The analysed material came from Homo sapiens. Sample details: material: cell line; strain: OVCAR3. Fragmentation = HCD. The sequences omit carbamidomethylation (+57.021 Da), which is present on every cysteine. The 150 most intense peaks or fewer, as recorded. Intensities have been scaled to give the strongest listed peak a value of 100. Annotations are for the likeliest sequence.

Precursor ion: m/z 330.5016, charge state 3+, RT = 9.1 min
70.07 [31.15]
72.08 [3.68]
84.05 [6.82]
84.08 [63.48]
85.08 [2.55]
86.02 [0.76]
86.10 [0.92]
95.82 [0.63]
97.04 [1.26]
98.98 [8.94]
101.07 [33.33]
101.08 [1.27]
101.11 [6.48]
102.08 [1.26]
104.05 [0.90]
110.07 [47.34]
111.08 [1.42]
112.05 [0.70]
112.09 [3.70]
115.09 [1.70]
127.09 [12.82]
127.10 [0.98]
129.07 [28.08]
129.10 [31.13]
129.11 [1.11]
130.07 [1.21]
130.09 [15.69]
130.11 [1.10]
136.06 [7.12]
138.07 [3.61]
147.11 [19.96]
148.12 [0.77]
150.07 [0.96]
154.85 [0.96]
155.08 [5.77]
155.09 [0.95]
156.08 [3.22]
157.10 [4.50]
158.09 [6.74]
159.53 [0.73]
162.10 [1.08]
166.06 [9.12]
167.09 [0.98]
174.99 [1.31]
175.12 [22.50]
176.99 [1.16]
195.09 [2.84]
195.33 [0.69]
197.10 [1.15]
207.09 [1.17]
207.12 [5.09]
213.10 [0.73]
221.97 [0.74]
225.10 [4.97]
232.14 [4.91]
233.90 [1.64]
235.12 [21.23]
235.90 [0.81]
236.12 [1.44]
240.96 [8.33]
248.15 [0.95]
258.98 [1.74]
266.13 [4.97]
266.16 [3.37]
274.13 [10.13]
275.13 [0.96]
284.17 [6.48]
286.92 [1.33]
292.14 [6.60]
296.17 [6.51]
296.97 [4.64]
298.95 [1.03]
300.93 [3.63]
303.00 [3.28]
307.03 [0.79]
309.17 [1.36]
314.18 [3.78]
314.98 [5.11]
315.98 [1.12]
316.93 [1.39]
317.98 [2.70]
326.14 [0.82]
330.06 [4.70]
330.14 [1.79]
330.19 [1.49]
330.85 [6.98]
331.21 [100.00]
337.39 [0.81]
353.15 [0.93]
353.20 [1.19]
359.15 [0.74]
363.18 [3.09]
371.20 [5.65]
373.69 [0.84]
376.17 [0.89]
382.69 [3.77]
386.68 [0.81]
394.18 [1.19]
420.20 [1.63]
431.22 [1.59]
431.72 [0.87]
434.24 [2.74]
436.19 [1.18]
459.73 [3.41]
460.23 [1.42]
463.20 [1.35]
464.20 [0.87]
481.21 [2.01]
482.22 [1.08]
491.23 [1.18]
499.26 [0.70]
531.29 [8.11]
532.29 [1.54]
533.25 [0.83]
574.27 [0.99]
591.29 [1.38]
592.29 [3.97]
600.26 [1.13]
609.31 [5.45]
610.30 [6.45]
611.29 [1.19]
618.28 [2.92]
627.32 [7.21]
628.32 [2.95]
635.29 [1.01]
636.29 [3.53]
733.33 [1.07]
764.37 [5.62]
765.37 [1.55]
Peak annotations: 147.11 y1, 284.17 y2, 371.20 y3, 499.26 y4, 627.32 y5, 764.37 y6, 382.69 y6++, 431.22 y7++, 459.73 y8++, 129.07 b2, 363.18 b4, 491.23 b5, 129.10 y1-H2O, 130.09 y1-NH3, 266.16 y2-H2O, 353.20 y3-H2O, 609.31 y5-H2O, 610.30 y5-NH3, 373.69 y6-H2O++, 101.07 a2, 292.14 internal-GPH, 394.18 internal-HQQ, 70.07 immonium P, 84.05 immonium Q-NH3, 84.08 immonium K-NH3, 101.11 immonium K, 110.07 immonium H, 85.08 immonium K-NH3 iso1, 102.08 a2 iso1, 111.08 immonium H iso1, 130.07 b2 iso1, 148.12 y1 iso1, 431.72 y7++ iso1, 460.23 y8++ iso1, 628.32 y5 iso1, 765.37 y6 iso1
Proposed peptide: AGPHQQSHK - 99%
Mods: none
Formula: C41H64N16O13
Monoisotopic mass: 988.4839 Da
Error: -0.9 ppm
From protein: Filaggrin (FLG, P20930)
Neutral mass: 988.483 Da
Residues whose order the peaks leave open: none